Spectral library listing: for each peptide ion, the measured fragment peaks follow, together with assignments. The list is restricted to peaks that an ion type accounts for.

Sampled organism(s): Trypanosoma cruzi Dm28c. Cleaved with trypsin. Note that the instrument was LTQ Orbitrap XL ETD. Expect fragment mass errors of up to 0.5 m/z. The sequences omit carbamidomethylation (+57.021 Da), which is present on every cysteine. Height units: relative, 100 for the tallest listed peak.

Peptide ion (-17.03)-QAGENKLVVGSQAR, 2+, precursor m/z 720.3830
```
peak 415.31 I=8 [y8²⁺]
peak 443.23 I=8 [y4-H2O]
peak 461.24 I=8 [y4]
peak 479.29 I=6 [y9²⁺]
peak 483.31 I=11 [b5]
peak 501.29 I=7 [y5-NH3]
peak 518.32 I=77 [y5]
peak 519.34 I=24 [y5 iso1]
peak 536.43 I=17 [y10²⁺]
peak 594.23 I=14 [b6-NH3]
peak 600.32 I=9 [y6-NH3]
peak 611.26 I=11 [b6]
peak 617.35 I=100 [y6]
peak 618.38 I=21 [y6 iso1]
peak 724.40 I=6 [b7]
peak 823.41 I=25 [b8]
peak 824.47 I=6 [b8 iso1]
peak 829.50 I=74 [y8]
peak 830.47 I=44 [y8 iso1]
peak 922.53 I=11 [b9]
peak 957.55 I=9 [y9]
```
Confidence in the match: firm